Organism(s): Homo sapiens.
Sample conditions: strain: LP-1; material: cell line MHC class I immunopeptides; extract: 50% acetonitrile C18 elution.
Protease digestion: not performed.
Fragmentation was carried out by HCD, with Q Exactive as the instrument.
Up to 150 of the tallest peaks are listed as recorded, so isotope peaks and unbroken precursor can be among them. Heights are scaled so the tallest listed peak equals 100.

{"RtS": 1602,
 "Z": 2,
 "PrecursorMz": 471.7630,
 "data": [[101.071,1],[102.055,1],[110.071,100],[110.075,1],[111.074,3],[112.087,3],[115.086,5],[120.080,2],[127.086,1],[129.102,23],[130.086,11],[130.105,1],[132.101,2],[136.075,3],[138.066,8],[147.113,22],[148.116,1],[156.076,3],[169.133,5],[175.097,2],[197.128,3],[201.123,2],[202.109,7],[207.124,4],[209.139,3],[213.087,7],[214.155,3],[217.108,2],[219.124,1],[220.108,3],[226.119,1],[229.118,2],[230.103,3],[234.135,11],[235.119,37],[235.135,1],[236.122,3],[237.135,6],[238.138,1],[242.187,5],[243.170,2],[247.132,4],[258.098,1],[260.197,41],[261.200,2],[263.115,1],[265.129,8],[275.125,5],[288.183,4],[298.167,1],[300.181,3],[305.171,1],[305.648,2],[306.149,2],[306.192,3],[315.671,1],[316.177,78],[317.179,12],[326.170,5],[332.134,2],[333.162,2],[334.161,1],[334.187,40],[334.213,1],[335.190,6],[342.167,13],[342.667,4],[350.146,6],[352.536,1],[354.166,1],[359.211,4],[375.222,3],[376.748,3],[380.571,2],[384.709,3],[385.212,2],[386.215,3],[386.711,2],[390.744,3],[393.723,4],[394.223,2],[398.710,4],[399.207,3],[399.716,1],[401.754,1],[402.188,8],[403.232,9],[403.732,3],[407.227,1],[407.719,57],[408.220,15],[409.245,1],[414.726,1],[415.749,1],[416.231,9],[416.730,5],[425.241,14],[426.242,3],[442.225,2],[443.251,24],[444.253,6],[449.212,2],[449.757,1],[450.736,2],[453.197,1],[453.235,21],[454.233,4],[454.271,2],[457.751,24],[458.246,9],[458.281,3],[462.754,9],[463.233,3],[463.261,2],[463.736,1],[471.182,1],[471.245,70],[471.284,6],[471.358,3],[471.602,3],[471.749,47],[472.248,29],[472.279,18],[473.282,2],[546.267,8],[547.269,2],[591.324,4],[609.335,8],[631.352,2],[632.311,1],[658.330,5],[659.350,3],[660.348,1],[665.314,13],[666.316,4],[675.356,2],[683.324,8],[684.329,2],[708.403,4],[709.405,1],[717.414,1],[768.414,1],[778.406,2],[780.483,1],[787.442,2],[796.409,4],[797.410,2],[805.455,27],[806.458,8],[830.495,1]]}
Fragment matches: y1 147.113, y2 260.197, y3 375.222, y5 609.335, y5^2 305.171, y6 708.403, y7 805.455, y7^2 403.232, b2 235.119, b3 334.187, b6 683.324, b6^2 342.167, b7 796.409, b7^2 398.710, y1-H2O 129.102, y1-NH3 130.086, y2-H2O 242.187, y2-NH3 243.170, y4-H2O 454.271, y5-H2O 591.324, y7-H2O 787.442, b2-H2O 217.108, b3-H2O 316.177, b4-H2O 453.235, b6-H2O 665.314, b6-H2O^2 333.162, b7-H2O 778.406, a2 207.124, a3 306.192, a7 768.414, p-H2O^2 462.754, int PV-CO 169.133, int PV 197.128, int DI-CO 201.123, int VH-CO 209.139, int PD 213.087, int DI 229.118, int VH 237.135, int PDI 326.170, int HPD 350.146, int VHPD 449.212, int HPDI 463.233, int PVHPD 546.267, int PVHPDI 659.350, immonium H 110.071, immonium H iso1 111.074, y1-H2O iso1 130.105, y1 iso1 148.116, b2 iso1 236.122, int VH iso1 238.138, y2 iso1 261.200, b3-H2O iso1 317.179, b3 iso1 335.190, b6^2 iso1 342.667, y7^2 iso1 403.732, int PVHPD iso1 547.269, int PVHPDI iso1 660.348, b6-H2O iso1 666.316, b6 iso1 684.329, y6 iso1 709.405, b7 iso1 797.410, y7 iso1 806.458
Candidate: HPVHPDIK
Conf.: 0.99
Chemical formula: C43H67N13O11 | Monoisotopic mass: 941.5083 Da | Explained intensity: 54% | Bonds covered: 6 of 7 | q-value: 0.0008 | From protein: E3 SUMO-protein ligase PIAS1 (PIAS1, O75925) | Neutral mass: 941.511 Da | Residues the ladder does not order: H4-P5